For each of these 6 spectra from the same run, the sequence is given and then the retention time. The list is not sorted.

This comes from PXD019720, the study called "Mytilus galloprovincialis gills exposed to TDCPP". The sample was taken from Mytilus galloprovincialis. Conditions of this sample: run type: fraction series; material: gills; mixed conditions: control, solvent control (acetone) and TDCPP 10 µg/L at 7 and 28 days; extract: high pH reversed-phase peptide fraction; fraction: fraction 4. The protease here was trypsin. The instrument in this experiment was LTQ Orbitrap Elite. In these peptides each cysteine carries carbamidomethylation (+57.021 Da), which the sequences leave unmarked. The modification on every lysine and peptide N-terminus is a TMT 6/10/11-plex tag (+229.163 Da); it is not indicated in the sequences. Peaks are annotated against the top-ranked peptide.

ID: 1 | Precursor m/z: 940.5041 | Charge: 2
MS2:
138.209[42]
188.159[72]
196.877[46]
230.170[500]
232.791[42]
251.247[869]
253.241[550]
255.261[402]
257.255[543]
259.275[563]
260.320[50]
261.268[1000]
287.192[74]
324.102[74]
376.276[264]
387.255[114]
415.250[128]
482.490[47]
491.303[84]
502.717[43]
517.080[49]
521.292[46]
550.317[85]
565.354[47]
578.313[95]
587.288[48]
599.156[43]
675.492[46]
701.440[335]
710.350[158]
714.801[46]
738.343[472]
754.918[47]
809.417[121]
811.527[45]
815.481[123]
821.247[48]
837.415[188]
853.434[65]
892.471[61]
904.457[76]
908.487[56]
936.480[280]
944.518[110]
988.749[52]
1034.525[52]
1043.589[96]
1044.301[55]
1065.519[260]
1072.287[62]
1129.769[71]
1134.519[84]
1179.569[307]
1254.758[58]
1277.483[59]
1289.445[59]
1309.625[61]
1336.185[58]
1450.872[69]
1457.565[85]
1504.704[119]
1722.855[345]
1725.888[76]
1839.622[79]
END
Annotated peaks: y1 (376.276); y2 (491.303); y4 (701.440); y5 (815.481); y6 (944.518); y7 (1043.589); b1 (287.192); b2 (415.250); b3 (578.313); b4 (738.343); b5 (837.415); b6 (936.480); b7 (1065.519); b8 (1179.569); a2 (387.255); a3 (550.317); a4 (710.350); a5 (809.417); a6 (908.487); tag ion (230.170)
Top candidate: GQYCVVENPLDK
Conf.: 99%
RT: 129.2 min

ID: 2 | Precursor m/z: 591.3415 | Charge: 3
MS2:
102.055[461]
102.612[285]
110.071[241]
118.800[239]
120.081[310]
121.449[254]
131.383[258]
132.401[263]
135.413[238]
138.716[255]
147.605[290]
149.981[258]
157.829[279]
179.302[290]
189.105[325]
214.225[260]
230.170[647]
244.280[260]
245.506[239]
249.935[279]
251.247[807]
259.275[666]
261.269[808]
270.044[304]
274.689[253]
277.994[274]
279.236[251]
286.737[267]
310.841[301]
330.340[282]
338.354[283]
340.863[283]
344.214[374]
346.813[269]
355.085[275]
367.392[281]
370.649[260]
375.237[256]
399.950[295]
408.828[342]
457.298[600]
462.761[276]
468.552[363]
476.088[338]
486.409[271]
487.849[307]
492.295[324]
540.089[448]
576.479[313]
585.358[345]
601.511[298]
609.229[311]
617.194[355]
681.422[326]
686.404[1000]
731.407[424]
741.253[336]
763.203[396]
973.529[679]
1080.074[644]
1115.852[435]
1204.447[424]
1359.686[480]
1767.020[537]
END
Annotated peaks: y3 (375.237); y6 (731.407); y8 (973.529); b1 (344.214); b2 (457.298); b3 (585.358); b4 (686.404); Imm-E (102.055); tag ion (230.170)
Top candidate: NLQTLELEQVVTR
Conf.: 99%
RT: 146.9 min

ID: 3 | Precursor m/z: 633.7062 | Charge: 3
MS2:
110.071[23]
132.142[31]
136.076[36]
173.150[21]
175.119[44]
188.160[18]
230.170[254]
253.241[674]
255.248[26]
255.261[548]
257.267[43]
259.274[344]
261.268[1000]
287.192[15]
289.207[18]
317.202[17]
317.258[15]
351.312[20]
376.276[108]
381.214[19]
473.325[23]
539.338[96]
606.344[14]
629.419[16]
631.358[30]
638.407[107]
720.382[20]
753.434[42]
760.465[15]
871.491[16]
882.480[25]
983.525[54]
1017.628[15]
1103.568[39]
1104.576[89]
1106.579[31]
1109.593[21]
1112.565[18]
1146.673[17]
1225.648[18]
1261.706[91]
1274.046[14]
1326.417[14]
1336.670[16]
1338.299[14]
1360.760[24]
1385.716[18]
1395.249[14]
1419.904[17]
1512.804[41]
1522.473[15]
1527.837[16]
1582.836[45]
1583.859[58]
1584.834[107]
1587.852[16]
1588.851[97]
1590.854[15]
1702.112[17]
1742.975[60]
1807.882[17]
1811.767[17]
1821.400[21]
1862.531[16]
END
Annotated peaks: y1 (376.276); y2 (539.338); y3 (638.407); y4 (753.434); y5 (882.480); y6 (983.525); y7 (1112.565); y8 (1225.648); b1 (317.202); b5 (1017.628); b6 (1146.673); b7 (1261.706); b7++ (631.358); b8 (1360.760); a1 (289.207); Imm-Y (136.076); tag ion (230.170)
Top candidate: SKLETEDVYK
Conf.: 99%
RT: 89.7 min

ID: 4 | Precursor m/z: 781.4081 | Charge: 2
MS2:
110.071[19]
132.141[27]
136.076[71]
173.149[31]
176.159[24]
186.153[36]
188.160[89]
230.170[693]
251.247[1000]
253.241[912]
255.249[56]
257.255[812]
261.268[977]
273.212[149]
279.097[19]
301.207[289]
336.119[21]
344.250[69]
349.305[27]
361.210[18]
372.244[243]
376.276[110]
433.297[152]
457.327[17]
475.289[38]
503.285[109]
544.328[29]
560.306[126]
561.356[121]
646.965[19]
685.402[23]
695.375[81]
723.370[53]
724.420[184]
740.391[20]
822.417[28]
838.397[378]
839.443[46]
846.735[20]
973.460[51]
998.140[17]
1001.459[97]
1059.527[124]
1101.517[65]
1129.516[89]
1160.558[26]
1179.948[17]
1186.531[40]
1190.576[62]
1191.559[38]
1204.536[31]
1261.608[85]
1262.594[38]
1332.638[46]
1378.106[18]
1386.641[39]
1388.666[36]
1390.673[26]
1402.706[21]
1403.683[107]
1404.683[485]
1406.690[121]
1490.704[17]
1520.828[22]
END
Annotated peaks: y1 (376.276); y2 (433.297); y3 (561.356); y4 (724.420); y5 (839.443); y7 (1059.527); y8 (1190.576); y9 (1261.608); b1 (301.207); b2 (372.244); b3 (503.285); b4 (560.306); b5 (723.370); b6 (838.397); b7 (1001.459); b8 (1129.516); b9 (1186.531); y3-NH3 (544.328); y5-NH3 (822.417); a1 (273.212); a2 (344.250); a3 (475.289); a5 (695.375); a7 (973.460); a8 (1101.517); int. GYD (336.119); Imm-Y (136.076); tag ion (230.170)
Top candidate: AAMGYDYQGK
Conf.: 99%
RT: 93.7 min

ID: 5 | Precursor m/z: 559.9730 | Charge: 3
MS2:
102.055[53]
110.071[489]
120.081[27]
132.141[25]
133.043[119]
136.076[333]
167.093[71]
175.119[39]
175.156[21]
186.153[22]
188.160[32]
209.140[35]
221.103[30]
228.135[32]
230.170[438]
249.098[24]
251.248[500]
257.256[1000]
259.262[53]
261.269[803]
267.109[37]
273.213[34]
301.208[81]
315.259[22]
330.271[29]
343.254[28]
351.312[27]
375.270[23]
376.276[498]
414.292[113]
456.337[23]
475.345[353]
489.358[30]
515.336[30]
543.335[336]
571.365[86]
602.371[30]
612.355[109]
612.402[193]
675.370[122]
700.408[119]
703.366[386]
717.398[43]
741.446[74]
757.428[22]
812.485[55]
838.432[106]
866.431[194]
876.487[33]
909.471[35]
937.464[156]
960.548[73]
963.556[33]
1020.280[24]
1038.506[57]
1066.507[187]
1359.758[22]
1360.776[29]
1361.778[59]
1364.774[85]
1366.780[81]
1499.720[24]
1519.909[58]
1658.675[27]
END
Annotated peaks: y1 (376.276); y2 (475.345); y3 (612.402); y4 (741.446); y5 (812.485); b1 (301.208); b2 (414.292); b3 (543.335); b4 (703.366); b5 (866.431); b6 (937.464); b7 (1066.507); a1 (273.213); a3 (515.336); a4 (675.370); a5 (838.432); a6 (909.471); int. EH-H2O (249.098); int. EH (267.109); Imm-E (102.055); Imm-H (110.071); Imm-C(cam) (133.043); Imm-Y (136.076); tag ion (230.170)
Top candidate: AIECYAEHVK
Conf.: 99%
RT: 91.7 min

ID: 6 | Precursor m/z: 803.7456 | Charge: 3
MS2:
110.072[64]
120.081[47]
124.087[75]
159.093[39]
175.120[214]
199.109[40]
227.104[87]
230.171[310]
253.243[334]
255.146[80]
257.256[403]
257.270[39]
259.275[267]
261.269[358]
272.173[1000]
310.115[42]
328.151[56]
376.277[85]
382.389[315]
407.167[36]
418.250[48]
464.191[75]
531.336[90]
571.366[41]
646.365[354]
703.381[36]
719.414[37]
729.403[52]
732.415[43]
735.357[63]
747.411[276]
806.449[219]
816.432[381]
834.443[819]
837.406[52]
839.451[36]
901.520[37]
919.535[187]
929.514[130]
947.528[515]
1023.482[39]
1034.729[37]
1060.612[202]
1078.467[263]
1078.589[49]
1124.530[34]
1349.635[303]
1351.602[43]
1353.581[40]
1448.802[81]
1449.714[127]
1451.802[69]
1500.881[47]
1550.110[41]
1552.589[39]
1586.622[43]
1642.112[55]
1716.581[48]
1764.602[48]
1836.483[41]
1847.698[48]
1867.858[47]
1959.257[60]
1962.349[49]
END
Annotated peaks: y1 (175.120); y2 (272.173); y7 (735.357); y12 (1349.635); b2 (418.250); b3 (531.336); b4 (646.365); b5 (747.411); b6 (834.443); b7 (947.528); b8 (1060.612); y2-NH3 (255.146); b5-H2O (729.403); b6-H2O (816.432); b7-H2O (929.514); a5 (719.414); a6 (806.449); a7 (919.535); int. PE-CO (199.109); int. PE (227.104); int. HGD (310.115); int. PET (328.151); int. PHGD (407.167); Imm-H (110.072); Imm-W (159.093); tag ion (230.171)
Top candidate: TSLDTSLIPETWTGPHGDPR
Conf.: 99%
RT: 145.2 min